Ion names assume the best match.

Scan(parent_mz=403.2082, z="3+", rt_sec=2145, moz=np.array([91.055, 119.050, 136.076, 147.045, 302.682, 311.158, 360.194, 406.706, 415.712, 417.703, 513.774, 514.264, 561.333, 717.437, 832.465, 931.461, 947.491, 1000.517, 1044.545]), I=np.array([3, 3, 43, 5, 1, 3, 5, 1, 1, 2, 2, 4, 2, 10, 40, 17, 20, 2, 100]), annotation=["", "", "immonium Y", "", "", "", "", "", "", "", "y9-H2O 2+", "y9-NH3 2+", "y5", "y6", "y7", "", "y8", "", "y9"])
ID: YPDDRTARTL
Confidence: confident, 99%
Also possible: none
PTMs: none
Calculated mass: 1206.5993 Da
Bonds covered: 5 of 9
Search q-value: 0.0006
Protein match: Disabled homolog 2-interacting protein (DAB2IP, Q5VWQ8)
Position in protein: 542-551
Organism: Homo sapiens
Residues the ladder does not order: T6-L10

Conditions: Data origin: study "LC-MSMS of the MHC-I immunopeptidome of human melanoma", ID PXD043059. Sample from Homo sapiens. Sample conditions: extract: MHC class I immunoprecipitated peptides. Was there a digestion step? No, the peptides were measured without protease treatment. Measured on orbitrap.